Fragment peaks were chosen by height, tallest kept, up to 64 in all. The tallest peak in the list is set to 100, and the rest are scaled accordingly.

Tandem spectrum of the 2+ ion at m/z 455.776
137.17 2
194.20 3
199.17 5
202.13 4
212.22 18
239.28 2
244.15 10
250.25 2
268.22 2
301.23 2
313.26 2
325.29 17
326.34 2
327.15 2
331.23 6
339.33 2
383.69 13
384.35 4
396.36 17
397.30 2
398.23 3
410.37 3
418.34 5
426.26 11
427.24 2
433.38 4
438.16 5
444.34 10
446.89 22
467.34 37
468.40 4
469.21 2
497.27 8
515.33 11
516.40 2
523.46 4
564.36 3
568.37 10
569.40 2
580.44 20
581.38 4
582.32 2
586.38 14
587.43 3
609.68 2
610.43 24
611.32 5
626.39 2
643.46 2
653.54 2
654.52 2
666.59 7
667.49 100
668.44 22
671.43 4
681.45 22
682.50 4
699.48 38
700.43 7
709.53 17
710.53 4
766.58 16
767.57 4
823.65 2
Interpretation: no peptide assigned
Observed mass: 909.537 Da

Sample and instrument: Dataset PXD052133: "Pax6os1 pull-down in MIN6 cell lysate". The biological source of the sample is Mus musculus. Sample details: strain: MIN6; material: cell lysate; treatment: RNA pull-down; bait: Pax6os1 (heavy) mixed with Slc16a1 3' UTR control (light). The proteins had been digested by trypsin. These are CID spectra acquired on Orbitrap Fusion. Low-resolution MS/MS; allow 0.5 m/z on fragment masses.